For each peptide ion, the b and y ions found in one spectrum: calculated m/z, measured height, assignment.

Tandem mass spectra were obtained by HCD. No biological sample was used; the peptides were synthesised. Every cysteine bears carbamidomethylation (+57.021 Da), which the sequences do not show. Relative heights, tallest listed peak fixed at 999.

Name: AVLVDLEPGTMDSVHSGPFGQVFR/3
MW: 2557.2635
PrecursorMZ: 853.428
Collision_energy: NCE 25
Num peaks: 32
171.113 99 b2
175.119 16 y1
284.197 225 b3
322.187 7 y2
383.265 46 b4
421.256 8 y3
498.292 52 b5
566.288 11 y10^2+
606.336 7 y5
611.376 37 b6
659.339 17 y12^2+
716.852 6 y13^2+
740.419 45 b7
782.372 17 y14^2+
832.896 20 y15^2+
850.457 21 y7
861.407 30 y16^2+
907.478 44 y8
909.933 999 y17^2+
974.455 140 y18^2+
994.510 59 y9
1030.997 122 y19^2+
1088.510 347 y20^2+
1131.569 67 y10
1138.044 175 y21^2+
1194.586 57 y22^2+
1230.638 7 y11
1317.670 24 y12
1432.697 9 y13
1563.737 5 y14
1564.768 4 b15
1818.859 7 y17

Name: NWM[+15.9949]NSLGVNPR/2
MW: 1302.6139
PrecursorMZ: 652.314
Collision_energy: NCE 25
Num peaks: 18
175.119 158 y1
272.172 568 y2
301.130 523 b2
386.215 999 y3
448.165 290 b3
485.283 163 y4
502.253 96 y9^2+
542.305 960 y5
562.208 83 b4
595.293 283 y10^2+
649.240 128 b5
655.389 471 y6
742.421 365 y7
762.324 45 b6
819.345 42 b7
856.464 879 y8
918.414 90 b8
1003.499 753 y9

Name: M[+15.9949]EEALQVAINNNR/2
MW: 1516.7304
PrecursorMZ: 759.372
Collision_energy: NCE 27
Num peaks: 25
175.119 36 y1
277.085 387 b2
289.162 48 y2
403.205 98 y3
406.128 435 b3
464.752 8 y8^2+
477.165 550 b4
517.248 525 y4
521.294 7 y9^2+
590.249 245 b5
621.333 6 y11^2+
630.332 361 y5
701.369 999 y6
718.308 173 b6
800.437 643 y7
817.376 179 b7
888.413 91 b8
928.496 730 y8
1001.497 41 b9
1041.580 371 y9
1112.617 290 y10
1115.540 4 b10
1229.583 4 b11
1241.660 166 y11
1370.702 20 y12

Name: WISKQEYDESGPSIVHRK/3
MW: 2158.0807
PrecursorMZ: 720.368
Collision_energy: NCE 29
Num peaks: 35
147.113 57 y1
220.640 36 y3^2+
300.171 159 b2
303.214 92 y2
326.716 26 y5^2+
387.203 43 b3
418.759 302 y7^2+
440.273 207 y3
447.269 199 y8^2+
490.785 184 y9^2+
525.748 33 b8^2+
539.341 217 y4
555.307 112 y10^2+
590.269 28 b9^2+
612.820 57 y11^2+
643.356 37 b5
652.425 71 y5
694.352 90 y12^2+
739.457 106 y6
754.339 27 b13^2+
758.873 106 y13^2+
772.399 42 b6
822.902 212 y14^2+
836.510 212 y7
886.950 99 y15^2+
893.532 164 y8
930.466 999 y16^2+
935.462 36 b7
980.564 141 y9
987.008 147 y17^2+
1050.489 91 b8
1109.606 84 y10
1179.532 42 b9
1224.633 40 y11
1516.739 27 y13

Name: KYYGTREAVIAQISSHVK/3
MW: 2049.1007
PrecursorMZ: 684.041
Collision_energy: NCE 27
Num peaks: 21
147.113 263 y1
246.181 67 y2
292.166 78 b2
435.246 94 y8^2+
485.243 216 b8^2+
534.777 262 b9^2+
557.304 240 y5
591.319 277 b10^2+
626.838 190 b11^2+
670.388 315 y6
690.867 220 b12^2+
747.409 80 b13^2+
798.447 384 y7
869.484 284 y8
879.979 776 y16^2+
902.971 92 b16^2+
952.505 123 b17^2+
961.510 999 y17^2+
982.568 98 y9
1068.547 75 b9
1181.631 78 b10

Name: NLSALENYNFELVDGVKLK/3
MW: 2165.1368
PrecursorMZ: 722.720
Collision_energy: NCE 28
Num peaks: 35
147.113 37 y1
228.134 496 b2
260.197 56 y2
272.694 3 y5^2+
315.166 69 b3
379.742 8 y7^2+
386.203 34 b4
388.292 97 y3
436.284 4 y8^2+
487.360 6 y4
499.287 28 b5
544.382 162 y5
574.340 19 y10^2+
628.330 13 b6
631.361 23 y11^2+
659.409 171 y6
712.893 35 y12^2+
742.373 5 b7
758.477 132 y7
769.914 149 y13^2+
834.436 246 y14^2+
871.561 120 y8
890.978 272 y15^2+
905.436 8 b8
926.496 266 y16^2+
970.012 999 y17^2+
1000.604 133 y9
1019.479 14 b9
1026.554 14 y18^2+
1147.672 100 y10
1166.548 5 b10
1261.715 111 y11
1424.778 48 y12
1538.821 38 y13
1667.864 5 y14

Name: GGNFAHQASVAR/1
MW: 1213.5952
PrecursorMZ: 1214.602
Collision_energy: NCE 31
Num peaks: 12
175.119 139 y1
432.257 133 y4
503.294 215 y5
584.258 836 b6
631.352 186 y6
712.316 888 b7
768.411 149 y7
783.353 849 b8
839.448 175 y8
870.385 482 b9
969.454 581 b10
1040.491 999 b11